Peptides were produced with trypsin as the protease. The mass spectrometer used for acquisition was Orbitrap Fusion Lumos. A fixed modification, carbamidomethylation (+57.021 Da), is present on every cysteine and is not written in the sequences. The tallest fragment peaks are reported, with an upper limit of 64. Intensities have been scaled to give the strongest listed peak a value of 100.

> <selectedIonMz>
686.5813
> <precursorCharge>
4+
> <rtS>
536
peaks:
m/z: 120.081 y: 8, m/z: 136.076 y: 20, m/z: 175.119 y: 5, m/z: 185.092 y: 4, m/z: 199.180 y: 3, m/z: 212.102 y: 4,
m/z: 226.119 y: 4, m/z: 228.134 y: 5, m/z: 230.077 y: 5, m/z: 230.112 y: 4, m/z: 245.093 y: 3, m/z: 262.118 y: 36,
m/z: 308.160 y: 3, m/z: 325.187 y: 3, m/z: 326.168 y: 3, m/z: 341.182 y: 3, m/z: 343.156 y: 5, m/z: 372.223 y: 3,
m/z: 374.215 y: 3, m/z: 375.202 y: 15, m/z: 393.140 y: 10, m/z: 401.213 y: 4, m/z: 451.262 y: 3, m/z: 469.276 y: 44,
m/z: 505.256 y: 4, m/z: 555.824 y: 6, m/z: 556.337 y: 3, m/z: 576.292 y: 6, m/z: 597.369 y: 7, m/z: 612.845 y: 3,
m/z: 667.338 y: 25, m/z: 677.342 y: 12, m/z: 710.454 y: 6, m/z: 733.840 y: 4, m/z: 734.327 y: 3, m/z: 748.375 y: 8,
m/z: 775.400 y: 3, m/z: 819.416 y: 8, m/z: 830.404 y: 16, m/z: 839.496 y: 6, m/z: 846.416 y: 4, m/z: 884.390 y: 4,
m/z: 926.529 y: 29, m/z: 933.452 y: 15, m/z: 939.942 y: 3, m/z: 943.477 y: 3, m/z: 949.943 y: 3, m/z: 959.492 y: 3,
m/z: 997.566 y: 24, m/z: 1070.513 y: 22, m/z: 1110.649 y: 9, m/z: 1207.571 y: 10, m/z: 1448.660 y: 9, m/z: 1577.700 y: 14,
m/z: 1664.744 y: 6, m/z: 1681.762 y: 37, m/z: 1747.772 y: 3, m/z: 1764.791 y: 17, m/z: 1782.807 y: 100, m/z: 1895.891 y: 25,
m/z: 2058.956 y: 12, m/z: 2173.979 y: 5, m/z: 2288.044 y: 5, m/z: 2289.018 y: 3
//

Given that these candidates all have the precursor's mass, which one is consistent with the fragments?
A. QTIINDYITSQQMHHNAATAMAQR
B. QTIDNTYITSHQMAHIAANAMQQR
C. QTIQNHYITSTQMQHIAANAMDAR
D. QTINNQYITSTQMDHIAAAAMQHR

Option A. The number of matched b and y ions is 18 for A, 2 for B, 2 for C and 2 for D.

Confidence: high
Marked peaks: {"y1": 175.119, "y3": 374.215, "y4": 505.256, "y5": 576.292, "y6": 677.342, "y7": 748.375, "y8": 819.416, "y9": 933.452, "y10": 1070.513, "y11": 1207.571, "y13++": 733.840, "y15": 1681.762, "y16": 1782.807, "y17": 1895.891, "y18": 2058.956, "y19": 2173.979, "y20": 2288.044, "b2": 230.112, "y13-H2O": 1448.660, "y14-NH3": 1577.700, "y15-NH3": 1664.744, "y16-H2O": 1764.791, "y17-NH3++": 939.942, "b2-H2O": 212.102, "b3-H2O": 325.187, "b3-NH3": 326.168, "b6-H2O": 667.338, "b7-H2O": 830.404, "b8-H2O": 943.477, "internal-IN": 228.134, "internal-ND": 230.077, "internal-NDY": 393.140, "imm Y": 136.076}